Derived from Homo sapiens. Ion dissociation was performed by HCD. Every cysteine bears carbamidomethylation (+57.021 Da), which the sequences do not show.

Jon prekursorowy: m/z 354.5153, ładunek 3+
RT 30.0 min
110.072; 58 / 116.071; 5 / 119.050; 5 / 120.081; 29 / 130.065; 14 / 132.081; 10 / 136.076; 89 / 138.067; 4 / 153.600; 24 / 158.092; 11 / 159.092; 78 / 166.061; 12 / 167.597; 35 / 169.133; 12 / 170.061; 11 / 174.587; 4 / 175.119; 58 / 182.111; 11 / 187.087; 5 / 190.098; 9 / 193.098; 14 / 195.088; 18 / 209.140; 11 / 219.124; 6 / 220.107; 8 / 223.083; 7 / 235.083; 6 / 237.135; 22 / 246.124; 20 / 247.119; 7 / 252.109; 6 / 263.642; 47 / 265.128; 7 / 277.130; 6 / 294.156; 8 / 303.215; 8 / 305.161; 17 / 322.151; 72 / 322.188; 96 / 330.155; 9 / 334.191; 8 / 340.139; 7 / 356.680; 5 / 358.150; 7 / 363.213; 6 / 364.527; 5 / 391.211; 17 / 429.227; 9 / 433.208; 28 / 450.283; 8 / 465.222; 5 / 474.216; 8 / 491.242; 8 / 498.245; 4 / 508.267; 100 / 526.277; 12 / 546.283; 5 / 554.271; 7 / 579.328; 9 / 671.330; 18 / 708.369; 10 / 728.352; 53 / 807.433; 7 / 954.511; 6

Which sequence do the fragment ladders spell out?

The precursor, m/z 354.5153 with charge state 3+, has neutral mass 1060.524 Da.

y ions, from the C-terminus, starting at water plus a proton (19.018):
y1 175.119: +156.101 = R
y2 322.188: +147.069 = F
y3 508.267: +186.079 = W
y4 671.330: +163.063 = Y
y5 728.352: +57.022 = G
Taking the last y ion from MH+ leaves 333.18 = a gap, not read here

We read the b series from the N-terminus, starting from a proton (1.007):
b 334.191: +333.184 = a gap, not read here
b 391.211: +57.020 = G
b 554.271: +163.060 = Y
What is left from the last b ion to MH+ less water: 489.25 = a gap, not read here

What the steps support is [gap 333.184]GYWFR; they leave the rest open.

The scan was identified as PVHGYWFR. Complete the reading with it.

PVH weighs 333.180, for the gap of 333.184.
The whole peptide comes to 1060.524 Da, against 1060.524 measured.

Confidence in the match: high, 99%
Assigned peaks: y3 508.267; y2 322.188; imm(Y) 136.076; imm(W) 159.092; imm(H) 110.072; y1 175.119; y5 728.352; b3++ 167.597; imm(F) 120.081; y6++ 433.208; int(VH) 237.135; y3-NH3++ 246.124; int(HG) 195.088; y4 671.330; y2-NH3 305.161; b4 391.211; a2 169.133; a5 526.277; int(VH-CO) 209.140; y1-NH3 158.092; b3 334.191; int(VHG) 294.156; y3-NH3 491.242; b5 554.271; int(HGY) 358.150; a4 363.213